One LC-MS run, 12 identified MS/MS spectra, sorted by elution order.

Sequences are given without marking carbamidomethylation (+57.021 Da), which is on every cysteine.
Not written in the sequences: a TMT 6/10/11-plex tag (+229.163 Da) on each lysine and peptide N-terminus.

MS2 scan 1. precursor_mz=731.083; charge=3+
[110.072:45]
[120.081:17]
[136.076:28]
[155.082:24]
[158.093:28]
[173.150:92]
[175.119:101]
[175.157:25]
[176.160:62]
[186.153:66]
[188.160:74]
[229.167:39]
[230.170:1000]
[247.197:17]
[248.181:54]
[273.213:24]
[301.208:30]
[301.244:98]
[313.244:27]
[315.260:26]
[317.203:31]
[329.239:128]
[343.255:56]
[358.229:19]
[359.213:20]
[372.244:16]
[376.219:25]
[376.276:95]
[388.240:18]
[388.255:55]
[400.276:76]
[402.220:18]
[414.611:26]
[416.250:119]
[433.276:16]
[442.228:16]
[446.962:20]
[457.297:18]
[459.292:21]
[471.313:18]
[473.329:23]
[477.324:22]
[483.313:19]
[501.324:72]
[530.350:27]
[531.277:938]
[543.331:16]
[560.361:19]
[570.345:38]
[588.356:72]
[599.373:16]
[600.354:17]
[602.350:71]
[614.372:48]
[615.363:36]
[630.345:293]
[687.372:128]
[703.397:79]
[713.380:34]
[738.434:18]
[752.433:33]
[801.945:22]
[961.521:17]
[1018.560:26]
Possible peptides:
#1 VATSPFEGQKPGTSGLR as its M+1 isotope, probability 0.99
Elemental formula: C91[13C]8H162N24[15N]2O29; Residues the ladder does not order: P5-E7, G8-K10, P11-L16
Peak annotations:
230.170	whole tag
329.239	b1
175.119	y1
301.244	a1
400.276	b2
588.356	b4
501.324	b3
570.345	b4-18
615.363	y10^2+
752.433	b10^2+
158.093	y1-17
473.329	a3
801.945	y13^2+
483.313	b3-18
560.361	a4
961.521	b7
120.081	immonium F

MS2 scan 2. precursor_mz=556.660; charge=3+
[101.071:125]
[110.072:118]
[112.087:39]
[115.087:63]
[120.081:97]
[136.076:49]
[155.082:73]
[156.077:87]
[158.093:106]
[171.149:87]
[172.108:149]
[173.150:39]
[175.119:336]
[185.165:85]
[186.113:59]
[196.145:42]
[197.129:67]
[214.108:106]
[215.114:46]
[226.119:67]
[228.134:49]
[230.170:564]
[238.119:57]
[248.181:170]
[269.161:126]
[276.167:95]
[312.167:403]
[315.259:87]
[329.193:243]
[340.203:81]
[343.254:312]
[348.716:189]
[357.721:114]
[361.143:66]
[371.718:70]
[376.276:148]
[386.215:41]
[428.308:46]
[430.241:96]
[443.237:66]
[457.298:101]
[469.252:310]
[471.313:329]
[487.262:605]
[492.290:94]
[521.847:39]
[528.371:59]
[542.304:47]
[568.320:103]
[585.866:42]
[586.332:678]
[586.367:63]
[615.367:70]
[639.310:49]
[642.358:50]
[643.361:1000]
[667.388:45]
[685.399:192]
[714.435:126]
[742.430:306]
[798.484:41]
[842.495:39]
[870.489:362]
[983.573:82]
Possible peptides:
#1 LQN(deam)GVQLVVGTPGR, probability 0.95
Elemental formula: C70[13C]4H127N20[15N]O22; Source protein: RNA helicase (EMIHUDRAFT_413872, R1C896); Location: 139-152; Species: Emiliania huxleyi; Residues the ladder does not order: N3-G4, P12-G13
Peak annotations:
643.361	b4
487.262	y5
230.170	whole tag
312.167	y3-17
870.489	b6
175.119	y1
471.313	b2
343.254	b1
469.252	y5-18
742.430	b5
329.193	y3
685.399	y7
714.435	a5
101.071	immonium Q
158.093	y1-17
430.241	y4
315.259	a1
983.573	b7
155.082	int(PG)
615.367	a4
228.134	int(VQ)
215.114	y2-17
667.388	y7-18
798.484	y8
842.495	a6
112.087	immonium R-17

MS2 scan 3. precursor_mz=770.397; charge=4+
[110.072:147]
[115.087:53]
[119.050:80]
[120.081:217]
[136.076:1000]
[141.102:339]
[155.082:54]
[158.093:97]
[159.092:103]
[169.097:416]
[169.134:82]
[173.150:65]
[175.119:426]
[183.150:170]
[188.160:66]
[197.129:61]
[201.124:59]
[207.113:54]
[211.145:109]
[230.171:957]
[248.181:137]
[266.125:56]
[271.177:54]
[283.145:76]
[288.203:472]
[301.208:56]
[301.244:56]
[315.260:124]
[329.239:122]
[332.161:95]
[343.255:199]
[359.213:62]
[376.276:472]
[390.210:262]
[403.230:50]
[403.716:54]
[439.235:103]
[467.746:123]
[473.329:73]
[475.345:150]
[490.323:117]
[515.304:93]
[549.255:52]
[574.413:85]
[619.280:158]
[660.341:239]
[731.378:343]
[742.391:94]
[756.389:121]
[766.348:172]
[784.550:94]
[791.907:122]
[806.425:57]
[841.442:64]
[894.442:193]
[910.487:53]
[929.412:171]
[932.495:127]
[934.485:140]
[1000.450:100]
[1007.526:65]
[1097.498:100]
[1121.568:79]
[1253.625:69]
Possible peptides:
#1 ETAEAYLGGPVGHAVVTVPAYFNDSQR as its M+1 isotope, probability 0.99
Elemental formula: C135[13C]4H210N35[15N]O43; Source protein: Heat shock protein 70 (EHUX00137_LOCUS36847, A0A7S3TFW8); Location: 104-130; Species: Emiliania huxleyi; Residues the ladder does not order: T2-E4, P10-H13, V16-V18, N23-D24, S25-Q26
Peak annotations:
136.076	immonium Y
230.171	whole tag
175.119	y1
169.097	int(PA)
731.378	b5
141.102	int(PA-28)
390.210	y3
660.341	b4
120.081	immonium F
894.442	b6
766.348	y6
929.412	y7
619.280	y5
110.072	immonium H
932.495	b17-18^2+
791.907	b14^2+
756.389	b13^2+
1097.498	y9
1000.450	y8
158.093	y1-17
332.161	int(PAY)
169.134	int(PV-28)
1121.568	b9
1007.526	b7
841.442	b15^2+
359.213	b1
197.129	int(PV)
201.124	int(VT)
266.125	int(GHA)
155.082	int(GP)
549.255	y9^2+

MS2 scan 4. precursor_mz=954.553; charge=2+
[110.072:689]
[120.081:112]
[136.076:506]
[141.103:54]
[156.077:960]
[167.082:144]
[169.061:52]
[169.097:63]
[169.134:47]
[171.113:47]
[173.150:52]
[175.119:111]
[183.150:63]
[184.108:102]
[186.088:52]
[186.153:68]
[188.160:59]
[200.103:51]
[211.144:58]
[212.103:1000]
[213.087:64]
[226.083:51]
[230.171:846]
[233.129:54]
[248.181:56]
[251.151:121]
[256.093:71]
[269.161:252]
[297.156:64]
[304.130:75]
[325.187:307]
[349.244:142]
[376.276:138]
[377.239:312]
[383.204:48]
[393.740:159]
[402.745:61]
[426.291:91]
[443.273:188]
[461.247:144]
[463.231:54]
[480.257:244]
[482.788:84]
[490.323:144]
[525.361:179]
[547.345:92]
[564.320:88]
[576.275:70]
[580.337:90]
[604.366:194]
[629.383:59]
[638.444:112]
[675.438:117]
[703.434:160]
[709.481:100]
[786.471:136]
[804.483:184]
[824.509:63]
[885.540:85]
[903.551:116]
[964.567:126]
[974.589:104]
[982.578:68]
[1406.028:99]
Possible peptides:
#1 FLGGVTVAQGGVLPNIH, probability 0.99
Elemental formula: C85[13C]4H143N22[15N]O23; Specificity: one end was not made by the enzyme; Residues the ladder does not order: Q9-L13
Peak annotations:
156.077	y1
230.171	whole tag
110.072	immonium H
377.239	b1
325.187	int(LPN)
269.161	y2
480.257	y4
604.366	b4
804.483	b6
703.434	b5
490.323	b2
349.244	a1
786.471	b6-18
251.151	y2-18
675.438	a5
903.551	b7
120.081	immonium F
974.589	b8
547.345	b3
885.540	b7-18
463.231	y4-17
383.204	y3

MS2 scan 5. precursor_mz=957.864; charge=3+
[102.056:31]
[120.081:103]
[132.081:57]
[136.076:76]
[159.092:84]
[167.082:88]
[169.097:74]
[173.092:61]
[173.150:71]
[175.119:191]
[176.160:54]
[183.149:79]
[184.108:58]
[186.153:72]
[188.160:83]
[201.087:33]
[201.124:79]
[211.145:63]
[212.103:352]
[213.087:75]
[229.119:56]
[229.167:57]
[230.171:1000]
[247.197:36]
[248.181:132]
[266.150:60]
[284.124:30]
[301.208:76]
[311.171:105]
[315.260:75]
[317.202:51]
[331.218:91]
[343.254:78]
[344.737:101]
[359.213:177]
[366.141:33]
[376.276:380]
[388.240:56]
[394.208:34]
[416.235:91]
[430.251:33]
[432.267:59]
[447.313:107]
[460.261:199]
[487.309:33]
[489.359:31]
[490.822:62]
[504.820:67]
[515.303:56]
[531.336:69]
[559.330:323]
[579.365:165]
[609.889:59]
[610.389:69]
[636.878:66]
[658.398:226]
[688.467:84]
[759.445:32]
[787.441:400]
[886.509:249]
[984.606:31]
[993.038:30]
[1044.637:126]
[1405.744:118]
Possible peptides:
#1 ETVVEVPNVTWDDIGGLEGVKR as its M+1 isotope, probability 0.99
Elemental formula: C122[13C]8H210N30[15N]2O40; Residues the ladder does not order: P7-D12, G15-E18, G19-K21
Peak annotations:
230.171	whole tag
787.441	b5
559.330	b3
886.509	b6
658.398	b4
460.261	b2
175.119	y1
359.213	b1
579.365	y9^2+
1044.637	y8
311.171	int(VPN)
344.737	y4^2+
331.218	a1
159.092	immonium W
688.467	y4
531.336	a3
636.878	y10^2+
432.267	a2
759.445	a5
102.056	immonium E
993.038	y16^2+

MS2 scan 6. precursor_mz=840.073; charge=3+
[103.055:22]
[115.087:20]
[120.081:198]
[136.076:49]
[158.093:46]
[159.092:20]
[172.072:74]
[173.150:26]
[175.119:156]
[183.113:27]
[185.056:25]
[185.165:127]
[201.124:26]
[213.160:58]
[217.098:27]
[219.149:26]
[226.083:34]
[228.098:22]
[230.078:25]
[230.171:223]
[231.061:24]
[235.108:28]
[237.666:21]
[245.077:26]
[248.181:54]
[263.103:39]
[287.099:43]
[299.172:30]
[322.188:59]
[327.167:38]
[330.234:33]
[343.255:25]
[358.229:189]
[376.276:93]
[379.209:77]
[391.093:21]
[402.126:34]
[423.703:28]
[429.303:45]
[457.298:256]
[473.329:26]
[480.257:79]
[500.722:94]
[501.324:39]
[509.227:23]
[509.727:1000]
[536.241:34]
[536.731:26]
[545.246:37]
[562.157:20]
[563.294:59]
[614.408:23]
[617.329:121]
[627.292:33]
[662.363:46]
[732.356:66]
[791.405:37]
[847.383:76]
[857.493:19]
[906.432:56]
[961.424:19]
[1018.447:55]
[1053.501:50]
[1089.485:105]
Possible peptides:
#1 QVCDDNGAVLVFDEVM(ox)TGFR as its M+1 isotope, probability 0.99
Elemental formula: C105[13C]4H170N27[15N]O36S2; Residues the ladder does not order: V9-V15
Peak annotations:
457.298	b2
230.171	whole tag
120.081	immonium F
358.229	b1
175.119	y1
617.329	b3
1089.485	b8
480.257	y4
379.209	y3
847.383	b5
732.356	b4
563.294	y5-64
322.188	y2
906.432	y8-64
1018.447	b7
1053.501	y9-64
662.363	y6-64
158.093	y1-17
429.303	a2
287.099	int(DNG)
791.405	y7-64
402.126	int(DDNG)
627.292	y5
330.234	a1
391.093	int(CDD)
961.424	b6

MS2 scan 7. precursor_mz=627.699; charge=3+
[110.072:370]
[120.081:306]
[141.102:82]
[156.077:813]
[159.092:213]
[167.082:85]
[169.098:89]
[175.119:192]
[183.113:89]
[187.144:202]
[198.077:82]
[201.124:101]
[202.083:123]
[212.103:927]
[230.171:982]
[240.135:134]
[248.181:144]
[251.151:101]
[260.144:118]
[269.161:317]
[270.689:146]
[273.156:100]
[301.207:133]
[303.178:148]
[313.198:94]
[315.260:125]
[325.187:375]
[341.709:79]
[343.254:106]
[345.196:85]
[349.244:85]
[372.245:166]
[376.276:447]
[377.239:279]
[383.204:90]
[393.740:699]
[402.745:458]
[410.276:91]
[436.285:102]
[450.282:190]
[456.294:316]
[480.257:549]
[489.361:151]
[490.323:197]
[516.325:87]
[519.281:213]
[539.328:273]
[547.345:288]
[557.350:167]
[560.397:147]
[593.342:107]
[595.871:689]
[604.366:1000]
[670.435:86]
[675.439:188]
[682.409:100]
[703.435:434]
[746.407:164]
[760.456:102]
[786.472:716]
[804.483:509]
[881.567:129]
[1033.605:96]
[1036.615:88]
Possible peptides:
#1 FLGGVTIASGGVLPNIH, probability 0.99
Elemental formula: C84[13C]4H142N21[15N]O23; Specificity: one end was not made by the enzyme; Residues the ladder does not order: I7-V12
Peak annotations:
604.366	b4
230.171	whole tag
156.077	y1
786.472	b6-18
480.257	y4
804.483	b6
703.435	b5
325.187	int(LPN)
110.072	immonium H
269.161	y2
120.081	immonium F
547.345	b3
377.239	b1
490.323	b2
675.439	a5
202.083	int(SGG)
593.342	y5
251.151	y2-18
383.204	y3
349.244	a1

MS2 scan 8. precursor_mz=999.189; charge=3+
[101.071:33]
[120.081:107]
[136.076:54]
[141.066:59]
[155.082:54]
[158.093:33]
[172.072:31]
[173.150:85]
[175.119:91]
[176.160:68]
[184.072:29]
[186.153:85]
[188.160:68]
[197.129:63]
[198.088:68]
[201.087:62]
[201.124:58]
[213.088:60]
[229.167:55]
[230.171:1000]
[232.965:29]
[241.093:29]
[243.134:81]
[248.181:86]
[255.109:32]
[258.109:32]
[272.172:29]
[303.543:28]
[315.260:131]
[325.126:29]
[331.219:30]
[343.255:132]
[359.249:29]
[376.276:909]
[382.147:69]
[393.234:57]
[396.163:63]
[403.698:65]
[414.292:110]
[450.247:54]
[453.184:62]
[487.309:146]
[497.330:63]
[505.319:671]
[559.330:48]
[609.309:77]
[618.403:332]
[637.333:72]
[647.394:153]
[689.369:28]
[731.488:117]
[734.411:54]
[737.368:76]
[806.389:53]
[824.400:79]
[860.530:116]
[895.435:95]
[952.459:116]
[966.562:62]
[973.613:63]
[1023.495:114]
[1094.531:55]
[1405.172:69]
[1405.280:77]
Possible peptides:
#1 YSEQSAGAAGGGGGGGAEAGSLLELLEK as its M+1 isotope, probability 0.99
Elemental formula: C122[13C]8H210N32[15N]2O46; Source protein: Secretory protein 31 (SEC31, R1DJT7); Location: 699-726; Species: Emiliania huxleyi; Residues the ladder does not order: S2-E3, G10-L22
Peak annotations:
230.171	whole tag
376.276	y1
505.319	y2
618.403	y3
487.309	y6^2+
731.488	y4
952.459	b7
860.530	y5
1023.495	b8
895.435	b6
243.134	int(LE)
824.400	b5
609.309	b3
737.368	b4
973.613	y6
201.087	int(AE)
201.124	int(SL)
393.234	b1
1094.531	b9
136.076	immonium Y
806.389	b5-18
101.071	immonium Q
258.109	int(EQ)
172.072	int(GGG)
359.249	y1-17

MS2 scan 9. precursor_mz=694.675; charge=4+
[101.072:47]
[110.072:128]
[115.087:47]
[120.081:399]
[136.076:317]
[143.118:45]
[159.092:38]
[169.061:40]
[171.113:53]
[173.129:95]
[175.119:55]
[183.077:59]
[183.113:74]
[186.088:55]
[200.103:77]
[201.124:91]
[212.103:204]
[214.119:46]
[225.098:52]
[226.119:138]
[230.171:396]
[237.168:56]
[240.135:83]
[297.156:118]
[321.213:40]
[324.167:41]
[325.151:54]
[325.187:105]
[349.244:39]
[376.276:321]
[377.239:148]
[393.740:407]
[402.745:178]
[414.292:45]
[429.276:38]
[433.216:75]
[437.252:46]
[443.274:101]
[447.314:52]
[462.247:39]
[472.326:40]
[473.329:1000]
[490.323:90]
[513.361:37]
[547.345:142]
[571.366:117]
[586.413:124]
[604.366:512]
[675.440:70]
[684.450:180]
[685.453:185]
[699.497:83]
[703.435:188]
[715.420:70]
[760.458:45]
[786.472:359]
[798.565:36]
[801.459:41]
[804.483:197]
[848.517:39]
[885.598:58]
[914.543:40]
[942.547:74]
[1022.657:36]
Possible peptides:
#1 FLGGVTVAQGGVLPNIHSVLLPK as its M+1 isotope, probability 0.98
Elemental formula: C124[13C]8H218N30[15N]2O32; Residues the ladder does not order: V7-I16
Peak annotations:
473.329	y2
604.366	b4
120.081	immonium F
230.171	whole tag
786.472	b6-18
376.276	y1
212.103	int(PN)
804.483	b6
703.435	b5
377.239	b1
547.345	b3
110.072	immonium H
586.413	y3
325.187	int(LPN)
173.129	int(VT-28)
201.124	int(VT)
490.323	b2
699.497	y4
200.103	int(AQ)
183.113	int(VT-18)
675.440	a5
885.598	y6
237.168	y2^2+
186.088	int(QG)
171.113	int(LG)
225.098	int(HS)
101.072	immonium Q
437.252	int(IHSV)
214.119	int(GGV)
143.118	int(LG-28)
324.167	int(HSV)
349.244	a1
462.247	int(PNIH)
1022.657	y7
798.565	y5

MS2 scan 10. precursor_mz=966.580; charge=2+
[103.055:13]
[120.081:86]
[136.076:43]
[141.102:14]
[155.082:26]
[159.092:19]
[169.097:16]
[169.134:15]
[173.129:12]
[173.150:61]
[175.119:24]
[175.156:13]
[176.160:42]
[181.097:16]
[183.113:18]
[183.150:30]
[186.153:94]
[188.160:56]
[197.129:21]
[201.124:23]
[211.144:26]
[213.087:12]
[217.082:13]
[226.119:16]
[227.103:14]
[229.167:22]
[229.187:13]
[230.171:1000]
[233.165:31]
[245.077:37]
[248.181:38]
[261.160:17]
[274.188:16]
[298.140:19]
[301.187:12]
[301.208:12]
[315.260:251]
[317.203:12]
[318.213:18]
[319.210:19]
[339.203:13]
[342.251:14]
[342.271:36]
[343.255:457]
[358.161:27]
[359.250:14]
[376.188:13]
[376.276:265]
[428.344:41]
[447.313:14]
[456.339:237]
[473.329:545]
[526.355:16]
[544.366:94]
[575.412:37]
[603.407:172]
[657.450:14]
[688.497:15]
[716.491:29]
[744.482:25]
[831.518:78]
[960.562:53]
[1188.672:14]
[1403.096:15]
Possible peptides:
#1 IIFIDEIDSIAPK, probability 0.99
Elemental formula: C85[13C]8H152N16[15N]2O25; Source protein: Cell division cycle protein 48 (EMIHUDRAFT_439359, R1B302); Location: 293-305; Species: Emiliania huxleyi; Specificity: one end was not made by the enzyme; Residues the ladder does not order: I7-D8
Peak annotations:
230.171	whole tag
473.329	y2
343.255	b1
376.276	y1
315.260	a1
456.339	b2
603.407	b3
544.366	y3
120.081	immonium F
831.518	b5
960.562	b6
428.344	a2
245.077	int(DE)
575.412	a3
233.165	int(IF-28)
716.491	b4
358.161	int(IDE)
744.482	y5
201.124	int(SI)
183.113	int(SI-18)
261.160	int(IF)
169.097	int(AP)
526.355	y3-18
688.497	a4
359.250	y1-17
141.102	int(AP-28)
1188.672	b8
657.450	y4
217.082	int(DE-28)
376.188	int(FID)
173.129	int(SI-28)

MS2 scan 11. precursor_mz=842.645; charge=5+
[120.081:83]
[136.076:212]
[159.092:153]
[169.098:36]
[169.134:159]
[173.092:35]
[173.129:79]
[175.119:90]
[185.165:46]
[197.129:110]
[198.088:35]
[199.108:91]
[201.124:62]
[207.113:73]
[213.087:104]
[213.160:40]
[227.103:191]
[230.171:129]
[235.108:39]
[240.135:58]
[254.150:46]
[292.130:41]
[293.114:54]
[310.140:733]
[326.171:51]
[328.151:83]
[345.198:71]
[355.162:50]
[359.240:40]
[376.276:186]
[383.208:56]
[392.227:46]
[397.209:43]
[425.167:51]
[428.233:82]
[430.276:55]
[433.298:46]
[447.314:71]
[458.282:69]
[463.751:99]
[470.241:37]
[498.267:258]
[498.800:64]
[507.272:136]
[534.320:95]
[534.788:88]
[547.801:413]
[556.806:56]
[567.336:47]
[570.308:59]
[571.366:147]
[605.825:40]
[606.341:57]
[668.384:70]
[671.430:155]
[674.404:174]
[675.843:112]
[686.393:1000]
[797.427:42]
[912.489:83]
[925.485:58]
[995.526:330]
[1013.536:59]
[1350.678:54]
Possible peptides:
#1 DILDPETVVLAYEPVWSIGTGVTATPEQAQETHAAIR as its M+2 isotope, probability 0.90
Elemental formula: C185[13C]4H297N46[15N]O61; Residues the ladder does not order: P5-E6, V8-T25, P26-A29, A35-I36
Peak annotations:
686.393	b4
310.140	int(PET-18)
995.526	b7-18
136.076	immonium Y
159.092	immonium W
571.366	b3
230.171	whole tag
675.843	y12^2+
175.119	y1
912.489	b6
328.151	int(PET)
345.198	b1
668.384	y6
458.282	b2
1013.536	b7
925.485	y8
383.208	int(PVW)
430.276	y4
1350.678	y12
326.171	int(LDP)
355.162	int(PEQ)
567.336	y5
797.427	y7
359.240	y3
470.241	int(PVWS)

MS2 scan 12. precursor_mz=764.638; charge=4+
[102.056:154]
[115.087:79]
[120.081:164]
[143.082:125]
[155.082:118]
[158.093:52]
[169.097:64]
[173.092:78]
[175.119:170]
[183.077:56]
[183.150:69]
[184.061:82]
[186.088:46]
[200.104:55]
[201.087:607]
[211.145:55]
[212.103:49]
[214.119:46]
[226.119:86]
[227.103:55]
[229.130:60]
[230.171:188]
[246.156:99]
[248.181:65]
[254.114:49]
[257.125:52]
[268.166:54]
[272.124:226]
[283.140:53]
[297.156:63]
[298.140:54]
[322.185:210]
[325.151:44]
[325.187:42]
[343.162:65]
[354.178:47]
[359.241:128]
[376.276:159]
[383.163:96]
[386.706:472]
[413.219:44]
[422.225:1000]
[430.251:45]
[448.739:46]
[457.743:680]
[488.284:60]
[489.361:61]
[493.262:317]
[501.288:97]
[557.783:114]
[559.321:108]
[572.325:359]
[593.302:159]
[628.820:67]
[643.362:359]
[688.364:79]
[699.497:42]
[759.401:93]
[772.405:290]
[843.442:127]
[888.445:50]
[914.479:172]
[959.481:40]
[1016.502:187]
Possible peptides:
#1 AEAAAEAAAEAAAEAAAGAGALGAEAEAELAR as its M+1 isotope, probability 0.99
Elemental formula: C124[13C]4H209N36[15N]O49; Source protein: Uncharacterized protein (EMIHUDRAFT_100546, R1CU27); Location: 216-247; Species: Emiliania huxleyi; Residues the ladder does not order: A1-E2, A9-L22
Peak annotations:
643.362	b5
572.325	b4
772.405	b6
272.124	int(EAA)
230.171	whole tag
1016.502	y10
914.479	b8
175.119	y1
102.056	immonium E
359.241	y3
843.442	b7
559.321	y5
246.156	y2
501.288	b3
759.401	y7
688.364	y6
343.162	int(EAAA)
229.130	y2-17
488.284	y4
200.104	int(AAG)
158.093	y1-17
257.125	int(AGAG)
888.445	y8
254.114	int(EAA-18)
214.119	int(AAA)
186.088	int(GAG)
430.251	b2
959.481	y9

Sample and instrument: The sample material stems from Emiliania huxleyi. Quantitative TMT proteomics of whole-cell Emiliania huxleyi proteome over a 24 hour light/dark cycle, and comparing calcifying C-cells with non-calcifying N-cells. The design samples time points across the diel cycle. Cells sonicated in SDS buffer, FASP/on-filter tryptic digest, TMT labelling, C18 desalting; nanoLC (EASY-nLC 1000, C18, 4 h gradient) on Q Exactive HF. Proteins were proteolysed with trypsin. Data were collected with HCD fragmentation on Q Exactive HF.